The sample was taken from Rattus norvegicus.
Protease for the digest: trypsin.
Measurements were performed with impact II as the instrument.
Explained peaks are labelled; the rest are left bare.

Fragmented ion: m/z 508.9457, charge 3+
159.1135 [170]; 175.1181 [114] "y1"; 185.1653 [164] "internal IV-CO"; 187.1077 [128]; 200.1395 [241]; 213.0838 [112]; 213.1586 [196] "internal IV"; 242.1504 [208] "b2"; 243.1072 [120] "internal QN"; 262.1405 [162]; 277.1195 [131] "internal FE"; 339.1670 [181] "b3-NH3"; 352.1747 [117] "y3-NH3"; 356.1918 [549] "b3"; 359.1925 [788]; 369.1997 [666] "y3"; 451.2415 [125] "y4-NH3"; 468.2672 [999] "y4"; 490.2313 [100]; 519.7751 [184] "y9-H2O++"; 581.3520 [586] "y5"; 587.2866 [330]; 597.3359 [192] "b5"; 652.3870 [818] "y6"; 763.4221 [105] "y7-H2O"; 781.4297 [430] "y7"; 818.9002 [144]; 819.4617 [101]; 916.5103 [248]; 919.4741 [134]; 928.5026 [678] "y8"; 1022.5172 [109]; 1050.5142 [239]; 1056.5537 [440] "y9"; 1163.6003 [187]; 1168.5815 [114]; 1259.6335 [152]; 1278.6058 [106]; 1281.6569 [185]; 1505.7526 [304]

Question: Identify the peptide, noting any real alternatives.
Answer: IQNIQFEAIVGHR, firm
Another precursor seems to contribute: SVVLMSHLGRPDGVPMPDK (4+, m/z 509.52): b2 187.1077, y2 262.1405, y3 359.1925, y4 490.2313, y5 587.2866, y11 1168.5815, y12 1281.6569, y14 1505.7526